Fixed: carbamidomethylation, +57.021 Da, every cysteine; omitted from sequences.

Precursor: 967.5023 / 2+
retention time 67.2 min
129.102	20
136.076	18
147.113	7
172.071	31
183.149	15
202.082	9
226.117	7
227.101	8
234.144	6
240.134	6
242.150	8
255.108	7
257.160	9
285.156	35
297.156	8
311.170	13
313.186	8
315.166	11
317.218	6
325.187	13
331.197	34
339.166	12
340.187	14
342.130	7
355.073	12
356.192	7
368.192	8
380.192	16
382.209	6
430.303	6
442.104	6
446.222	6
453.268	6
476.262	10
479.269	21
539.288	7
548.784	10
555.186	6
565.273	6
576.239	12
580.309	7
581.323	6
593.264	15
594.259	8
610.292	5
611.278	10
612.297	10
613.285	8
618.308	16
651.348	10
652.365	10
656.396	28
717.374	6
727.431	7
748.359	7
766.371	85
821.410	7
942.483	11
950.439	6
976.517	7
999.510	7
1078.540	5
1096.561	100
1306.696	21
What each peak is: 147.113 -> y1; 234.144 -> y2; 331.197 -> y3; 446.222 -> y4; 618.308 -> y6; 717.374 -> y7; 942.483 -> y9; 999.510 -> y10; 1096.561 -> y11; 548.784 -> y11^2; 1306.696 -> y13; 172.071 -> b2; 285.156 -> b3; 356.192 -> b4; 129.102 -> y1-18; 313.186 -> y3-18; 339.166 -> b4-17; 610.292 -> b7-18; 611.278 -> b7-17; 821.410 -> b9-17; 257.160 -> a3; 226.117 -> PQ internal; 242.150 -> LAG internal; 325.187 -> NPI internal; 380.192 -> PGPQ internal; 382.209 -> GPQV internal; 580.309 -> PGPQVT internal; 612.297 -> PQVTAD internal
ID: GNLAGTNPIPGPQVTADPSK
Confidence: 0.99
Could also be: -
Modifications: none | Calculated monoisotopic mass: 1932.9905 Da | Cleavages seen: 13 of 19 | Precursor neutral mass: 1932.990 Da

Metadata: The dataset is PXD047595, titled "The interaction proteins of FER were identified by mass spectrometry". Source organism: Arabidopsis thaliana. Sample details: genotype: FER-GFP transgenic; treatment: FER-GFP pull-down. Digestion was done with trypsin. The mass spectrometer used was Q Exactive Plus, with HCD as the fragmentation method.